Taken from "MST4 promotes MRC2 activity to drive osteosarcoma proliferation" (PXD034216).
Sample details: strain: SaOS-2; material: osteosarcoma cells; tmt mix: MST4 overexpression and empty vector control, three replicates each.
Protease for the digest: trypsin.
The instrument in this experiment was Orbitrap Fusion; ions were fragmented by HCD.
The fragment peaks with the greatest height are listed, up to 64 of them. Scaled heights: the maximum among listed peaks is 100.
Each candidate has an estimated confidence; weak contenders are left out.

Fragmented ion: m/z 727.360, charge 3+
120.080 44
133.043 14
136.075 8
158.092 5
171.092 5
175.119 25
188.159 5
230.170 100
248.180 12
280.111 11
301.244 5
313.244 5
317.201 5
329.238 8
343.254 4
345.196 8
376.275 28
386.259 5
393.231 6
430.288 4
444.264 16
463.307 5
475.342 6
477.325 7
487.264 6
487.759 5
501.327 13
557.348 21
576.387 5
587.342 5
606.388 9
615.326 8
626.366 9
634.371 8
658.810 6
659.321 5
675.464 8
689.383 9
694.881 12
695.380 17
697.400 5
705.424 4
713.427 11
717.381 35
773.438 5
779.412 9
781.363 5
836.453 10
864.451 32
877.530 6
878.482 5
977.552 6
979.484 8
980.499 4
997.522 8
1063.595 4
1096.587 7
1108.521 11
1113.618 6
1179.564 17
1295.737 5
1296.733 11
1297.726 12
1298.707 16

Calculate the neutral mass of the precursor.
Take the m/z, subtract 1.00728, multiply what remains by 3, and you get 2179.058 Da.

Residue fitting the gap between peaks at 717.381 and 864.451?
Subtraction gives 147.070, which matches the residue mass of phenylalanine (F) (147.068).

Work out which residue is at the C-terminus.
It is arginine (R).

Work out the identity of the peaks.
imm(F) (120.08); imm(C(cam)) (133.04); y(1)-17 (158.09); y(1) (175.12); cleaved tag (230.17); a(1) (317.20); b(1) (345.20); b(2) (444.26); b(3) (557.35); b(9)^2 (658.81); a(4) (689.38); b(4) (717.38); a(5) (836.45); b(5) (864.45); y(8) (979.48); y(9) (1108.52); y(10) (1179.56)

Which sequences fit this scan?
(+229.16)-DVIC(+57.02)FHAEDFTDVVQR (confidence 99%)